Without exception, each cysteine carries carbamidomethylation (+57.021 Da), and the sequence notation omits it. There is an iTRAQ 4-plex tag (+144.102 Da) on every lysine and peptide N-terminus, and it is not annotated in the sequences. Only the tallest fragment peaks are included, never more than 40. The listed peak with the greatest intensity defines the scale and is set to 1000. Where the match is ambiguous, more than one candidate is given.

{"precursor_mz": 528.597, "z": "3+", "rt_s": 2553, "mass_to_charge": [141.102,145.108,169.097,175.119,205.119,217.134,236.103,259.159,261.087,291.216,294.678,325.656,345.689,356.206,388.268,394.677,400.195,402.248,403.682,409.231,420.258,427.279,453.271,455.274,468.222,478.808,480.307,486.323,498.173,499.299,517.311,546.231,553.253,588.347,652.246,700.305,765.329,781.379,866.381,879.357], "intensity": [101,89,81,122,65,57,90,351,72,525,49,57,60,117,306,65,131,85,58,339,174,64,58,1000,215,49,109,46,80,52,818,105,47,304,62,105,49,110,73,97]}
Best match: AAS[Phospho]VPCSVAPEK (99%)
Formula: C59[13C]6H111N16[15N]2O23PS
Calculated monoisotopic mass: 1582.7670 Da
Share of listed intensity explained: 60%
Bonds covered: 5 of 11
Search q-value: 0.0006
Protein's organism: Homo sapiens
Fragment annotation: 455.274 b4-H3PO4; 517.311 y3; 291.216 y1; 259.159 y3^2; 588.347 y4; 420.258 y2; 356.206 b3-H3PO4; 141.102 int. AP-CO; 879.357 b7-H2O; 145.108 whole tag; 402.248 y2-H2O; 169.097 int. AP; 499.299 y3-H2O; 294.678 y4^2; 553.253 b4

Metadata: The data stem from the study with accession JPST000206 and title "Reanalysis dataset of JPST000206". The sample was sourced from Homo sapiens. Sample conditions: strain: HCT116; material: cells; extract: IMAC phosphopeptide enrichment; itraq mix: metastatic clone (116, 117) and non-metastatic parent clone (114, 115). Digestion was done with trypsin. The spectra were recorded on LTQ Orbitrap Velos.